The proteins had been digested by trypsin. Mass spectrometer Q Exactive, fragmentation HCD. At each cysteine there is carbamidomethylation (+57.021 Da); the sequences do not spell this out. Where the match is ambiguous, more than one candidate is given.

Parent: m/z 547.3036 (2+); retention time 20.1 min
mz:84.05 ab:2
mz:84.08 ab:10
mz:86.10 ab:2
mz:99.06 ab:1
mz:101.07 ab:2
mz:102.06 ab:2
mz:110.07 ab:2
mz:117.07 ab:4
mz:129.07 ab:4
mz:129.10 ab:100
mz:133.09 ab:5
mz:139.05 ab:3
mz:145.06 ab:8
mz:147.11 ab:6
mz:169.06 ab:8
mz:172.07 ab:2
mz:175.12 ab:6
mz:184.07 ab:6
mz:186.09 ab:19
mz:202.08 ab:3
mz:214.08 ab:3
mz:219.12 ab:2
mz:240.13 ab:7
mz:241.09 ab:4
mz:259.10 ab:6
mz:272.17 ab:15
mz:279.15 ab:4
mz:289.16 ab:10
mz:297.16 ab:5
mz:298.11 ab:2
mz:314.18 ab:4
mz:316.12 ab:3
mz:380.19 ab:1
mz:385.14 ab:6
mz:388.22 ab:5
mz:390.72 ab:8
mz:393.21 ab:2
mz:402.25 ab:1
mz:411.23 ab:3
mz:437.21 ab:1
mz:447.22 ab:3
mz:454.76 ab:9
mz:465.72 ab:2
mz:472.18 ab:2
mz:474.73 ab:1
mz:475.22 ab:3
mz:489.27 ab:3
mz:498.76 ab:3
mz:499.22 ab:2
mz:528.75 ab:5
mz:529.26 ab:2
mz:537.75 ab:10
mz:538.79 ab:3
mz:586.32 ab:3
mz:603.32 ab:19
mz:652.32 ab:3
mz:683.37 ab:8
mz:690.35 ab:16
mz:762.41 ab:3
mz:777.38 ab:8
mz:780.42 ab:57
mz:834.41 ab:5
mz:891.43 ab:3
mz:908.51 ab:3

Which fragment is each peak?
84.05 imm. Q-17
84.08 imm. K-17
101.07 imm. Q
129.10 y1-18
147.11 y1
169.06 b2-17
186.09 b2
297.16 b3-17
314.18 b3
388.22 y4
390.72 y8^2
393.21 b8-18^2
411.23 b4
454.76 y9^2
489.27 y5
538.79 precursor-17^2
586.32 y6
683.37 y7
762.41 y8-18
780.42 y8
908.51 y9

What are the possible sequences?
GQKPPPTPSGK
Confidence: very strong
Other contenders: none in contention

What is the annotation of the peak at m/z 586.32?
What appears at m/z 586.32 is y6, namely the last 6 residues (PTPSGK), charge 1+.

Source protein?
FERM, ARHGEF and pleckstrin domain-containing protein 1 (FARP1, Q9Y4F1), residues 28 to 38.

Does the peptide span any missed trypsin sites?
None were missed.

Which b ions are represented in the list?
b2, b3 and b4.